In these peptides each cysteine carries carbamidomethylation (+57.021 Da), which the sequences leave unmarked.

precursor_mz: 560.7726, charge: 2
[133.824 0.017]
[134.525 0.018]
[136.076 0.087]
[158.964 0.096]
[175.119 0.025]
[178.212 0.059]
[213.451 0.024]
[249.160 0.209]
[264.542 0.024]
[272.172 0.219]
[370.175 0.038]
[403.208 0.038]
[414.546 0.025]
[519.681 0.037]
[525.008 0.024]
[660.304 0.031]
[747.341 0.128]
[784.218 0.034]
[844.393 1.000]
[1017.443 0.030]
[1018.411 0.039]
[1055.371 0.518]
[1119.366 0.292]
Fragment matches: y(1) = 175.119; y(3) = 403.208; y(5) = 660.304; y(6) = 747.341; y(7) = 844.393; a(2) = 249.160; imm(Y) = 136.076
Likeliest peptide: YIPSQENNR (0.99)
Modifications: none
Mass error: -0.2 ppm
Matched intensity: 50%
Cleavages seen: 5 of 8
Taxon: Trichoplusia ni
Stretches of unproven order: Y1-I2, Q5-E6

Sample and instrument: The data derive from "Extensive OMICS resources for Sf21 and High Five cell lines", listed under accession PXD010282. Species in the dataset: Spodoptera frugiperda and Trichoplusia ni. Digestion enzyme: trypsin. Fragments with a clear isotope pattern were recalculated as singly charged ions.